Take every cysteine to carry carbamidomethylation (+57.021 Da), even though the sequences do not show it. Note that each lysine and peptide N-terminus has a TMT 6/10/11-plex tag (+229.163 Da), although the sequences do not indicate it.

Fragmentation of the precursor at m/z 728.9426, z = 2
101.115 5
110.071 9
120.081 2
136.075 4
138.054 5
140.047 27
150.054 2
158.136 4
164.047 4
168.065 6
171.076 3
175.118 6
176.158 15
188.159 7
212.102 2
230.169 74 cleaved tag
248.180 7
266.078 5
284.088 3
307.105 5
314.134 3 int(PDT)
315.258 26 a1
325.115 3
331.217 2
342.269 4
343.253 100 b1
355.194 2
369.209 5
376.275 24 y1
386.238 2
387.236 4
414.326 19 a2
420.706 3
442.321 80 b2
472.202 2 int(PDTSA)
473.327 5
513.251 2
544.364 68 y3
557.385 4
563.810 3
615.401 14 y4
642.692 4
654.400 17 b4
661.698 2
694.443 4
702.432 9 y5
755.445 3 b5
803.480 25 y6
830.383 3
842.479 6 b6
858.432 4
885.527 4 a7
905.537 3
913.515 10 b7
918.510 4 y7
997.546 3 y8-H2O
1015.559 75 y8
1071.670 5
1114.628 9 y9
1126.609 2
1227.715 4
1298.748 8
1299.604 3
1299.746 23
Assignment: LVPDTSAPAK [0.99]
Modifications: only the fixed ones; Calculated mass: 1455.8703 Da; Matched intensity: 72%; Bonds covered: 8 of 9; From protein: CCR4-NOT transcription complex subunit 1 (NEMVEDRAFT_v1g90783, A7RRG5); Residues: 241-250; Species: Nematostella vectensis; Residues whose order the peaks leave open: P8-A9

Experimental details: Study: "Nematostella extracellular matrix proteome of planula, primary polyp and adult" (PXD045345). Origin (species): Nematostella vectensis. Sample conditions: material: decellularized mesoglea (extracellular matrix). The digest was prepared with trypsin. Tandem mass spectra were obtained on Q Exactive.